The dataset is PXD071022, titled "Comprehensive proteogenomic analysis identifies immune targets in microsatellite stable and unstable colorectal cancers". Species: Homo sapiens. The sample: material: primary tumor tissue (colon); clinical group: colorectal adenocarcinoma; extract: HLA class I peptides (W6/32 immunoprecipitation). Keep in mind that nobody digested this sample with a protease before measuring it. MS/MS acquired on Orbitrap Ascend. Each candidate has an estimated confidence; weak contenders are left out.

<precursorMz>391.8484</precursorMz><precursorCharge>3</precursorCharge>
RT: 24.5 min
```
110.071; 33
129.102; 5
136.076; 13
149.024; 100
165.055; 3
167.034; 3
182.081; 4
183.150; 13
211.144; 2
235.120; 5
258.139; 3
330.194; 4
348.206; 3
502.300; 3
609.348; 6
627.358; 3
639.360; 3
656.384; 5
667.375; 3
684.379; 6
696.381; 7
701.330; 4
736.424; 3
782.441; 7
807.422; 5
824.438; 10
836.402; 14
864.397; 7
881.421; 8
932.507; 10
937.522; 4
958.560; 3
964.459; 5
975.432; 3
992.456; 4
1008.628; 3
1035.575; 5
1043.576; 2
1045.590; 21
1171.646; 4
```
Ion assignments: 182.081 y1 +Y; 258.139 b4 2+; 701.330 b6 +EG; 864.397 b7 +Y; 992.456 b8 +Q; 975.432 b8-NH3; 836.402 a7; 964.459 a8; 136.076 imm(Y)
Possible peptides: {"RSRDEGYQY": 0.90}
Elemental formula: C49H72N16O18
Monoisotopic mass: 1172.5210 Da
Precursor error: +2.0 ppm
Intensity explained: 16%
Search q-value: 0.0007
Source protein: OTU domain-containing protein 4 (OTUD4, Q01804)